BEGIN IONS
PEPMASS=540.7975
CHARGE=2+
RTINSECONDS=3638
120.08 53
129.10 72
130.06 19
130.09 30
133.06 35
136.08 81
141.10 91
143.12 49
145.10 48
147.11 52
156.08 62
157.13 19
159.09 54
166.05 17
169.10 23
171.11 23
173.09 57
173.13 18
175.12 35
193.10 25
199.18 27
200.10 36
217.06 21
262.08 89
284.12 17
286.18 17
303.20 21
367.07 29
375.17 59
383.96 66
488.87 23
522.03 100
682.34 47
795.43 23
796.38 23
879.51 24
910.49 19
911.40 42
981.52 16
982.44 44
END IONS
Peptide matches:
#1 TALIYSDGLK, fairly high
Elemental formula: C49H81N11O16
Monoisotopic mass: 1079.5863 Da
Matched intensity: 27%
Bond coverage: 4 of 9
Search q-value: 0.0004
Organism: Homo sapiens
Neutral mass: 1079.580 Da
Annotated peaks: 129.10 [y1-H2O], 130.09 [y1-NH3], 136.08 [immonium Y], 145.10 [a2], 147.11 [y1], 173.09 [b2], 286.18 [b3], 682.34 [y6], 795.43 [y7]

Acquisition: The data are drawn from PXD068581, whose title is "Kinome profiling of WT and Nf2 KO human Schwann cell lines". The sample derives from Homo sapiens. For digestion, trypsin was used. The instrument in this experiment was Q Exactive HF; ions were fragmented by HCD.